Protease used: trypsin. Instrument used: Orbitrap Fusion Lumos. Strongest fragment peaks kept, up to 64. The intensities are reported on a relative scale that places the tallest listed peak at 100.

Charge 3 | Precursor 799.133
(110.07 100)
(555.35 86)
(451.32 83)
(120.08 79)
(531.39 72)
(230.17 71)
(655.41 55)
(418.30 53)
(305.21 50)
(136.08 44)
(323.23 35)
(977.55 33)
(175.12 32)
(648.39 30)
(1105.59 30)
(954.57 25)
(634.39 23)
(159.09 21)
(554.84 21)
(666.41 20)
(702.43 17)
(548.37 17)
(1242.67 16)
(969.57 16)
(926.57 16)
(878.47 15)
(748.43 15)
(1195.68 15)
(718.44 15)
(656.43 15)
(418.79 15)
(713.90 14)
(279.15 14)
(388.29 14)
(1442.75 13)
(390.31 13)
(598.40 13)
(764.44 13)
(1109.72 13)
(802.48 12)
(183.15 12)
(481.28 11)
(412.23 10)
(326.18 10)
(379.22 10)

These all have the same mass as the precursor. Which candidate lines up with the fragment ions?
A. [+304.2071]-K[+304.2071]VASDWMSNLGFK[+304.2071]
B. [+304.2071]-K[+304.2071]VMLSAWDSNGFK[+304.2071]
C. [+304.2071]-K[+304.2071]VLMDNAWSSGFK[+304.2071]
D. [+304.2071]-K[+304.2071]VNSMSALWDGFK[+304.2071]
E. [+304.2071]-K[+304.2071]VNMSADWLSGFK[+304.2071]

Answer: A
The matched b and y ions number 8 for A, 4 for B, 4 for C, 4 for D and 4 for E.

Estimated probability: 90%
Fragment annotation: {"120.08": "immonium F", "159.09": "immonium W", "305.21": "cleaved tag", "418.79": "b2++", "451.32": "y1", "555.35": "b5++", "598.40": "y2", "648.39": "b6++", "655.41": "y3", "713.90": "b7++", "748.43": "b8-H2O++", "969.57": "y6"}